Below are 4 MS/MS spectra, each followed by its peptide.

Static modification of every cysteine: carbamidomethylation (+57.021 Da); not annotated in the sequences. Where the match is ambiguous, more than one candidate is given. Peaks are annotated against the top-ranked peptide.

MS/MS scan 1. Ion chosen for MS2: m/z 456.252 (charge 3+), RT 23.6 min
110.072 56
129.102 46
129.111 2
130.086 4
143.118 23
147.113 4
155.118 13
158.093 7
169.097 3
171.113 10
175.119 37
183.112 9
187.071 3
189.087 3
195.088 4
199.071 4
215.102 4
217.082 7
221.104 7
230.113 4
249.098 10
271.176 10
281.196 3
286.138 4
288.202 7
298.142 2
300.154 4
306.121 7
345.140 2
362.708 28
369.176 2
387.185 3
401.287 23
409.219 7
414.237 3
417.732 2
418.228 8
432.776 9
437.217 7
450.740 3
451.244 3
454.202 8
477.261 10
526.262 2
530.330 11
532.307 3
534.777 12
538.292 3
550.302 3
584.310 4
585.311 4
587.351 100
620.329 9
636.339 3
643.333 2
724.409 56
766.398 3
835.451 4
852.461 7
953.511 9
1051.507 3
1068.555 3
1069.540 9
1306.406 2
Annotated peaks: y1 +R (175.119); y2 +L (288.202); y3 +I (401.287); y4 +E (530.330); y5 +G (587.351); y6 +H (724.409); y6++ (362.708); y7 +Q (852.461); y8 +T (953.511); y8++ (477.261); y9++ +D (534.777); y10++ +V (584.310); b4 (414.237); y1-NH3 (158.093); y2-NH3 (271.176); y7-H2O++ (417.732); y7-NH3++ (418.228); y9-NH3 (1051.507); y9-NH3++ (526.262); b2-NH3 (183.112); b3-H2O (281.196); internal AV-CO (143.118); internal AV (171.113); internal GE (187.071); internal DT-CO (189.087); internal HG (195.088); internal DT-H2O (199.071); internal VD (215.102); internal DT (217.082); internal TQ (230.113); internal AVD (286.138); internal GEI (300.154); internal DTQ (345.140); internal AVDT (387.185); internal HGEI (437.217); H immonium (110.072)
Top candidate: KAVDTQHGEILR
Conf.: 0.99
PTMs: none; Elemental formula: C58H99N19O19; Bond coverage: 10 of 11; Taxon: Homo sapiens

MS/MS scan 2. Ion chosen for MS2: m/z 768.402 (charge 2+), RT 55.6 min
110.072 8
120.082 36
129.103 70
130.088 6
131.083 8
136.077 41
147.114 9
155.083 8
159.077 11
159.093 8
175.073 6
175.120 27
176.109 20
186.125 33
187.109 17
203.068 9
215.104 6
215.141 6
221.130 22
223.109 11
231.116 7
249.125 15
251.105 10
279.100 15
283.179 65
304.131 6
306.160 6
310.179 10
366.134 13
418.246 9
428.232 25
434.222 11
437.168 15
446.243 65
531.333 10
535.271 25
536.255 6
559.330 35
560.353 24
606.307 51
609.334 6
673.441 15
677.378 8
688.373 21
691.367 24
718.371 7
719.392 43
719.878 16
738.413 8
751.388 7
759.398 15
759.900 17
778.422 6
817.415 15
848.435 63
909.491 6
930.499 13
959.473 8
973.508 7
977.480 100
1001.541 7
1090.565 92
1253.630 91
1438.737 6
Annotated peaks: y1 +R (175.120); y2 +M (306.160); y3 +Q (434.222); y4 +T (535.271); y5 +A (606.307); y6 +I (719.392); y7 +E (848.435); y8 +E (977.480); y9 +L (1090.565); y10 +Y (1253.630); y11++ +K (691.367); y12 +G (1438.737); y12++ (719.878); b2 +PG (155.083); b3 +K (283.179); b4 +Y (446.243); b5 +L (559.330); b6 +E (688.373); b7 +E (817.415); b8 +I (930.499); b9 +A (1001.541); y8-H2O (959.473); b4-H2O (428.232); a4 (418.246); a5 (531.333); p-H2O++ (759.398); internal GK (186.125); Y immonium (136.077); p-H2O++ isotope (759.900)
Top candidate: PGKYLEEIATQMR
Conf.: 0.99
PTMs: none; Elemental formula: C67H110N18O21S; Bond coverage: 12 of 12; Taxon: Homo sapiens

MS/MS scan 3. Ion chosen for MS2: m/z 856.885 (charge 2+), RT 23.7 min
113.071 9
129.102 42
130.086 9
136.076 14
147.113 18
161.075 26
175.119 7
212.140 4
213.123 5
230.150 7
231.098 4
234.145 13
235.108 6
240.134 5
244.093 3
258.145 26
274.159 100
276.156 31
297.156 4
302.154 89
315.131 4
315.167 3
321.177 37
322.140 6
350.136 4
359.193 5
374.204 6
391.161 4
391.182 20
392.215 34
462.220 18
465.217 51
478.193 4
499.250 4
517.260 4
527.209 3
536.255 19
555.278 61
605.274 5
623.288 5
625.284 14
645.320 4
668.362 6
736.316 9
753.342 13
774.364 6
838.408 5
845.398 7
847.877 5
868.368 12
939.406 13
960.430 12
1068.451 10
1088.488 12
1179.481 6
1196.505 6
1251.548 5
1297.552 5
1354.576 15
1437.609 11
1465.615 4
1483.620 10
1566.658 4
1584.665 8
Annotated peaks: y1 +K (147.113); y2 +E (276.156); y3 +D (391.182); y4 +A (462.220); y5 +Y (625.284); y6 +Q (753.342); y7 +D (868.368); y8 +A (939.406); y9 +E (1068.451); y10 +Q (1196.505); y11 +T (1297.552); y12 +G (1354.576); y13 +E (1483.620); y14 +T (1584.665); b2 +KT (230.150); b3 +E (359.193); b5 +GT (517.260); b6 +Q (645.320); b7 +E (774.364); b8 +A (845.398); b9 +D (960.430); b10 +Q (1088.488); b11 +Y (1251.548); b13 +AD (1437.609); b14 +E (1566.658); y1-H2O (129.102); y1-NH3 (130.086); y2-H2O (258.145); y6-NH3 (736.316); y10-NH3 (1179.481); y13-H2O (1465.615); b2-H2O (212.140); b2-NH3 (213.123); b5-H2O (499.250); p-H2O++ (847.877); internal ADQ (315.131); internal YAD (350.136); internal ADQY (478.193); Y immonium (136.076)
Top candidate: KTEGTQEADQYADEK
Conf.: 0.99
PTMs: none; Elemental formula: C70H109N19O31; Bond coverage: 14 of 14; Taxon: Homo sapiens

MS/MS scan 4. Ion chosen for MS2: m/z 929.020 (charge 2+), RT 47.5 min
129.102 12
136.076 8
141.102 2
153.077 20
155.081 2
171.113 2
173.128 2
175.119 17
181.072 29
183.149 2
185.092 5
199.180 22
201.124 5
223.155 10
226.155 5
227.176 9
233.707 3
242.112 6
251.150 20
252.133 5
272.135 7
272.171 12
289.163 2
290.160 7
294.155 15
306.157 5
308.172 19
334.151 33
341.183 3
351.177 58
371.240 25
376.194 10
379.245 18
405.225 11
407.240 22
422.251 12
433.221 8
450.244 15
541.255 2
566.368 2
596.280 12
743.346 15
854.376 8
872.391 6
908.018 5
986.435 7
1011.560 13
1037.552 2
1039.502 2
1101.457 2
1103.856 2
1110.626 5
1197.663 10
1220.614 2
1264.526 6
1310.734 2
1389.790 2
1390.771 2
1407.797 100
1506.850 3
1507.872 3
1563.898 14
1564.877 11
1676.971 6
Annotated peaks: y1 +R (175.119); y2 +P (272.171); y3 +V (371.240); y9 (1011.560); y10 +V (1110.626); y11 +S (1197.663); y12 +L (1310.734); y13 +P (1407.797); y14 +V (1506.850); y15 +G (1563.898); y16 +L (1676.971); b1 +[+43.0058]-H (181.072); b2 +L (294.155); b3 +G (351.177); b4 +V (450.244); y13-H2O (1389.790); y13-NH3 (1390.771); a1 (153.077); a4 (422.251); internal LG (171.113); internal LS-CO (173.128); internal LS (201.124)
Top candidate: [+43.0058]-HLGVPLSVGVQLQDVPR
Conf.: 0.99
PTMs: carbamylation on the N-terminus; Elemental formula: C82H137N25O24; Bond coverage: 11 of 16

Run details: The sample originates from Homo sapiens. Fragmentation was done with HCD.